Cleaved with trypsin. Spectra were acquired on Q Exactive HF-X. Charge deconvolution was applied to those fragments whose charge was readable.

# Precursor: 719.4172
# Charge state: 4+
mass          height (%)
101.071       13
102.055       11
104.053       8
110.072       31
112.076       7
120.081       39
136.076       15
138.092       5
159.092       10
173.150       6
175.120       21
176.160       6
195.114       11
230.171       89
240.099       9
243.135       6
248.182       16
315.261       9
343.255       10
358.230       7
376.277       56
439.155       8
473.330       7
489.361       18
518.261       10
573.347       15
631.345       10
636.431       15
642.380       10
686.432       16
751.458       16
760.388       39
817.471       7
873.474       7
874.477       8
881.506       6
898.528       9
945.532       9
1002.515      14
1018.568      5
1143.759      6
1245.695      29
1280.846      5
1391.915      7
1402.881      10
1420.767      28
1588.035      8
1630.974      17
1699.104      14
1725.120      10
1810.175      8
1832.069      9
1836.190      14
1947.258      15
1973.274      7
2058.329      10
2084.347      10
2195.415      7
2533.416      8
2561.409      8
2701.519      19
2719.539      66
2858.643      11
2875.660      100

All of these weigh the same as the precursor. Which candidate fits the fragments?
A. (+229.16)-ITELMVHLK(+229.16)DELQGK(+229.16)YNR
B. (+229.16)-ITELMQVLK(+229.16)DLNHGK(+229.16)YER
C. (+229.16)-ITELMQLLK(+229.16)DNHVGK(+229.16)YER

Result: B, (+229.16)-ITELMQVLK(+229.16)DLNHGK(+229.16)YER. Matched b and y ions by option: 5 for A, 9 for B and 7 for C.

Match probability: 0.99
Fragment ions:
y1	175.120
y5	881.506
y6	1018.568
y8	1245.695
b1	343.255
b3	573.347
b4	686.432
b5	817.471
b6	945.532
a1	315.261
Q immonium	101.071
E immonium	102.055
M immonium	104.053
H immonium	110.072
Y immonium	136.076
cleaved tag	230.171